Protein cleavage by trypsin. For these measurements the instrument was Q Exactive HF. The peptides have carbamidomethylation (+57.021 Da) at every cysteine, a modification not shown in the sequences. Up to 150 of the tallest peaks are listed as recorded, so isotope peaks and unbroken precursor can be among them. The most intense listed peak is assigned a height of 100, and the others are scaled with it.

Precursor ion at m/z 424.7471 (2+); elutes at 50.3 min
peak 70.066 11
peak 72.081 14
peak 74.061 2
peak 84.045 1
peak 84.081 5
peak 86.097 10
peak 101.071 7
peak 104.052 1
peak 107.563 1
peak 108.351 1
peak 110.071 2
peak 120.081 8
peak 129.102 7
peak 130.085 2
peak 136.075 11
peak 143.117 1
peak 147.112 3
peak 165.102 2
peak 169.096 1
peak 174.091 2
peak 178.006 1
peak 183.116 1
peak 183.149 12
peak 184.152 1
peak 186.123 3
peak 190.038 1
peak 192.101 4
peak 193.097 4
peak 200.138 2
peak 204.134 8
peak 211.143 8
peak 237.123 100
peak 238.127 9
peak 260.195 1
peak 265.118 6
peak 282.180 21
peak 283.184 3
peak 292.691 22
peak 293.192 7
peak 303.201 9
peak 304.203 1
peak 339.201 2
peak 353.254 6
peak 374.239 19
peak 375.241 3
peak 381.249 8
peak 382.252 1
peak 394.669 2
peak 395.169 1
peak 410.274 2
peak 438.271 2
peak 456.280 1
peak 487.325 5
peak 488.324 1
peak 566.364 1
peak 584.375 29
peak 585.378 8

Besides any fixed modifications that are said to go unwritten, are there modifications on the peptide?
No.

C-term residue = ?
K = lysine.

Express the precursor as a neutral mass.
That works out to 847.480 Da: (m/z − 1.00728) × 2.

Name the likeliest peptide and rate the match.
{"TYPIAVGK": 0.99}

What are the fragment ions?
237.123 -> a2, 584.375 -> y6, 292.691 -> y6^2, 282.180 -> internal-PIA, 374.239 -> y4, 72.081 -> immonium V, 183.149 -> internal-PI-CO, 136.075 -> immonium Y, 70.066 -> immonium P, 86.097 -> immonium L/I, 238.127 -> a2 13C, 303.201 -> y3, 585.378 -> y6 13C, 381.249 -> internal-PIAV, 204.134 -> y2, 211.143 -> internal-PI, 129.102 -> y1-H2O, 293.192 -> y6^2 13C, 265.118 -> b2, 487.325 -> y5, 84.081 -> immonium K-NH3, 147.112 -> y1, 375.241 -> y4 13C, 186.123 -> y2-H2O, 283.184 -> internal-PIA 13C, 74.061 -> a1, 130.085 -> y1-NH3, 438.271 -> internal-PIAVG, 184.152 -> internal-PI-CO 13C, 488.324 -> y5 13C, 382.252 -> internal-PIAV 13C, 304.203 -> y3 13C

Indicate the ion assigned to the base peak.
m/z 237.123 is a2: the first 2 residues (TY), charge 1+, minus CO.

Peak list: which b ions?
b2.